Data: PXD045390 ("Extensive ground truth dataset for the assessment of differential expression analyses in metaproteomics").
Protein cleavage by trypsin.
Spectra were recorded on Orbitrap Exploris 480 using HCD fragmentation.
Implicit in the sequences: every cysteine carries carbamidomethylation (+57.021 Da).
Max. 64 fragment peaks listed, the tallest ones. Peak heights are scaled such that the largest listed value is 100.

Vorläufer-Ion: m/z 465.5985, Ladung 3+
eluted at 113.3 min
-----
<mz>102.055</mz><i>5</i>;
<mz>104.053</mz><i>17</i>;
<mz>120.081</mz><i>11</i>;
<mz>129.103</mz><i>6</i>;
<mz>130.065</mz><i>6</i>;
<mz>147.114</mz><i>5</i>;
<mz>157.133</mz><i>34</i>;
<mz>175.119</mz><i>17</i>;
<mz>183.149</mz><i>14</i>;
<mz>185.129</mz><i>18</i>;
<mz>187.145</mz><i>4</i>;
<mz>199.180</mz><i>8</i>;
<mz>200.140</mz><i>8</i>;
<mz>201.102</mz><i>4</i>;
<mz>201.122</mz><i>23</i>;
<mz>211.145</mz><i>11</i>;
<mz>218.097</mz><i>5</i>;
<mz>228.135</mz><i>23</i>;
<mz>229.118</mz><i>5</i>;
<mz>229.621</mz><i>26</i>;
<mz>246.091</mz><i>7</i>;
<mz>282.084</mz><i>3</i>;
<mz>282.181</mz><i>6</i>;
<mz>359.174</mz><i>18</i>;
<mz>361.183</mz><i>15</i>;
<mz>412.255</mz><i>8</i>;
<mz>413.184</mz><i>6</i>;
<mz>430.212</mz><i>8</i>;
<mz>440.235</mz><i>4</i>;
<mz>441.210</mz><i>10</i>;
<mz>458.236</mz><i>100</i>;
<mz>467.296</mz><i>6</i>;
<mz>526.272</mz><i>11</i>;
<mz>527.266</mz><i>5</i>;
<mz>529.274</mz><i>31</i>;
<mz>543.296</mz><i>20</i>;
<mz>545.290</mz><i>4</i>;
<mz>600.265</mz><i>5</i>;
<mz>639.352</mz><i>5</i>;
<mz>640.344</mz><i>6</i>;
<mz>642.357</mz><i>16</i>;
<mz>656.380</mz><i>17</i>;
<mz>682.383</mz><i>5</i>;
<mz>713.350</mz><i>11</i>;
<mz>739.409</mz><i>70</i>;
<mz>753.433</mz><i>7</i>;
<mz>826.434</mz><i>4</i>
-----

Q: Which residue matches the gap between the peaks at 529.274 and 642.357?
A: The two peaks differ by 113.083; this matches leucine or isoleucine (L/I), residue mass 113.084.

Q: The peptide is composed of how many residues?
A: It contains 13 residues.

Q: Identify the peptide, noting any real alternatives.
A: ALINMLPLAPGER
Probability correct: 99%

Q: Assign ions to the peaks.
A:
102.055,immonium E
104.053,immonium M
157.133,a2
175.119,y1
183.149,LP-CO internal
185.129,b2
200.140,IN-CO internal
211.145,LP internal
218.097,NM-CO internal
228.135,IN internal
229.621,y4^2
246.091,NM internal
282.181,PLA internal
359.174,INM internal
361.183,y3
412.255,b4
441.210,y4-NH3
458.236,y4
526.272,b5-NH3
529.274,y5
543.296,b5
639.352,b6-NH3
642.357,y6
656.380,b6
739.409,y7
753.433,b7

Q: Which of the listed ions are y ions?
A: y1, y3, y4, y5, y6 and y7.

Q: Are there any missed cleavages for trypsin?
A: The peptide contains none.

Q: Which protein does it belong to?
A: DNA gyrase subunit A (gyrA, Q1MGM8, Rhizobium johnstonii), residues 617 to 629; number of other genes with the same peptide: 1.